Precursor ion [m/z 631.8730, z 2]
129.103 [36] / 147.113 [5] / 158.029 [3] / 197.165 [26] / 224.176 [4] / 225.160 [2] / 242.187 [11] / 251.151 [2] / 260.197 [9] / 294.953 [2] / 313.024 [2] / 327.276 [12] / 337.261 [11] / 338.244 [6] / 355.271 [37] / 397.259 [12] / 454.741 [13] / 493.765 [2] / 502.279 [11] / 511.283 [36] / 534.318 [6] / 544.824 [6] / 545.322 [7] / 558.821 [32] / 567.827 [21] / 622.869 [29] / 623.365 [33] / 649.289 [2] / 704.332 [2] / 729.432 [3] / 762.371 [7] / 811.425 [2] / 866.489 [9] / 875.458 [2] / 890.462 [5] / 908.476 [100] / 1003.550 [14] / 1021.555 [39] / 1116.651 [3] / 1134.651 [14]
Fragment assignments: 147.113 = y1 +K, 260.197 = y2 +L, 397.259 = y3 +H, 534.318 = y4 +H, 811.425 = y6 +NY, 908.476 = y7 +P, 454.741 = y7++, 1021.555 = y8 +L, 511.283 = y8++, 1134.651 = y9 +I, 567.827 = y9++, 242.187 = b2 +KI, 355.271 = b3 +L, 729.432 = b6 +PNY, 866.489 = b7 +H, 1003.550 = b8 +H, 502.279 = b8++, 558.821 = b9++ +L, 129.103 = y1-H2O, 224.176 = b2-H2O, 225.160 = b2-NH3, 337.261 = b3-H2O, 338.244 = b3-NH3, 493.765 = b8-NH3++, 327.276 = a3, 622.869 = prec-H2O++, 623.365 = prec-NH3++, 251.151 = int. HL, 649.289 = int. PNYHH, 762.371 = int. PNYHHL
Match: KILPNYHHLK (confidence 99%)
PTMs: none; Precursor error: +1.5 ppm; Matched intensity: 90%; Cleavages seen: 8 of 9; Protein: Dynactin subunit 6 (DCTN6, O00399); Location: 169-178; Protein's organism: Homo sapiens; Neutral mass: 1261.731 Da; Order not fixed by the main ion series: N5-Y6

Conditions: Species of origin: Homo sapiens. For these spectra the fragmentation method was HCD.